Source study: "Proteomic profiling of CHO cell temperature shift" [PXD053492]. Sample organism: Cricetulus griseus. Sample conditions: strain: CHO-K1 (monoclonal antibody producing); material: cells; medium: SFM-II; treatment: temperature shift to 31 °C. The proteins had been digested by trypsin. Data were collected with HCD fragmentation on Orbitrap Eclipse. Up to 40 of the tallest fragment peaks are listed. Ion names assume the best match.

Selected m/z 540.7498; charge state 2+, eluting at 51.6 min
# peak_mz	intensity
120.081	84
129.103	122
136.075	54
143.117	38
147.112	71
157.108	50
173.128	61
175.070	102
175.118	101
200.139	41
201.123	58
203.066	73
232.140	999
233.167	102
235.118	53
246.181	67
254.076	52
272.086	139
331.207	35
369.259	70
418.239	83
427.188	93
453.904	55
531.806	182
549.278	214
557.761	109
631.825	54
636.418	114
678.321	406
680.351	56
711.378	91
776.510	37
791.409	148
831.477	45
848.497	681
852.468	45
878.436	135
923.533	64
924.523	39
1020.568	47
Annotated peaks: 157.108 is y1-H2O, 175.070 is a2, 175.118 is y1, 203.066 is b2, 272.086 is b3-H2O, 331.207 is y3, 418.239 is y4, 549.278 is y5, 678.321 is y6, 791.409 is y7, 878.436 is y8
Call: DSSLEMSGVR, probability 99%
PTMs: none
Molecular formula: C42H73N13O18S
Precursor error: -6.2 ppm
Backbone bonds with an ion: 7 of 9
Observed mass: 1079.485 Da
Stretches of unproven order: D1-S2, G8-V9
Further peaks fit a co-eluting peptide: RVIPGLPDGR (2+), giving 232.140 is y2, 369.259 is b3, 636.418 is b6, 711.378 is y7, 848.497 is b8, 923.533 is y9